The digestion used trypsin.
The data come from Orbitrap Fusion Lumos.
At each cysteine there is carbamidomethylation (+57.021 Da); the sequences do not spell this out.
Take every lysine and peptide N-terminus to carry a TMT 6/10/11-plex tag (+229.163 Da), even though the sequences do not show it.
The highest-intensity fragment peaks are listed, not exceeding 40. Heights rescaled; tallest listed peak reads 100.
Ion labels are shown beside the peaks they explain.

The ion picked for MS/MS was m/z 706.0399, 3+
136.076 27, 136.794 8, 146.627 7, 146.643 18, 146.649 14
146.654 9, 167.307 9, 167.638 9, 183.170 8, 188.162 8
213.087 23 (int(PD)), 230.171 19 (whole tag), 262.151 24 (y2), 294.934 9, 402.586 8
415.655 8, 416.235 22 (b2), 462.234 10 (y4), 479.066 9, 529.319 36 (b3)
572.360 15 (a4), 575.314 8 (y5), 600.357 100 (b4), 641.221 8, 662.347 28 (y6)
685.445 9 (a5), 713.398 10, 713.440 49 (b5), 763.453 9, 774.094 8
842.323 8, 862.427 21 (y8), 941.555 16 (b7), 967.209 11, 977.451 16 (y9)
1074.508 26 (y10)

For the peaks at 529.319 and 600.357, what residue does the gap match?
Taking the difference yields 71.038, in agreement with alanine (A), residue mass 71.037.

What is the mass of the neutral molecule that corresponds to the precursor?
By the relation M = (m/z − 1.00728) × 3, M is 2115.098 Da.

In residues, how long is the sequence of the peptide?
18 amino acid residues.

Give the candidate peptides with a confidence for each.
1) ADLALIDTPDAESIAESR [99%]

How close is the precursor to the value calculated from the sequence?
m/z calculated: 706.0372. Resulting error: +3.8 ppm.

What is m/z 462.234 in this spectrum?
The ion observed at m/z 462.234 is y4. It represents the last 4 residues (AESR), charge 1+.

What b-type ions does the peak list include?
b2, b3, b4, b5 and b7.